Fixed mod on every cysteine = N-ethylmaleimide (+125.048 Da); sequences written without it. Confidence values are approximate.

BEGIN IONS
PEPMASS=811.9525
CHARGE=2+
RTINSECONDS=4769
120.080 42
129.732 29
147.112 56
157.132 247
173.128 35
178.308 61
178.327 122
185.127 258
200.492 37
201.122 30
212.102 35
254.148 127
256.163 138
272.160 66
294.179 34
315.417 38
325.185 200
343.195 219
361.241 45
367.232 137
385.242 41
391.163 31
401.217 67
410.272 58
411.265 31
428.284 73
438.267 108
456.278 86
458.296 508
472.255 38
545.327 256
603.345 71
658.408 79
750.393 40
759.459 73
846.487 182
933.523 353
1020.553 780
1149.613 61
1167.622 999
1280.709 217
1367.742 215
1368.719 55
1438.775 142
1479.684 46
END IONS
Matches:
#1 ALASLFSSSTLSPTLK: 99%
Mods: none | Calculated monoisotopic mass: 1621.8927 Da | Error: -1.4 ppm | Matched intensity: 87% | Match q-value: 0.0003 | Organism: Rhodotorula toruloides | Neutral mass: 1621.890 Da | Order not fixed by the main ion series: A1-L2, T14-L15
Annotated peaks:
* 120.080 = immonium F
* 147.112 = y1
* 157.132 = a2
* 173.128 = internal SL-CO
* 185.127 = b2
* 201.122 = internal SL
* 254.148 = internal LAS-H2O
* 256.163 = b3
* 272.160 = internal LAS
* 325.185 = b4-H2O
* 343.195 = b4
* 361.241 = y3
* 385.242 = internal LASL
* 428.284 = a5
* 438.267 = b5-H2O
* 456.278 = b5
* 458.296 = y4
* 545.327 = y5
* 603.345 = b6
* 658.408 = y6
* 759.459 = y7
* 846.487 = y8
* 933.523 = y9
* 1020.553 = y10
* 1149.613 = y11-H2O
* 1167.622 = y11
* 1280.709 = y12
* 1367.742 = y13
* 1438.775 = y14

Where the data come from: Organisms in this study: Yarrowia lipolytica and Rhodotorula toruloides. Recorded for this sample: strain: IFO0880; material: cells; method: label-free data-dependent acquisition, Orbitrap Fusion Lumos. Protease: trypsin. Fragmentation technique: HCD.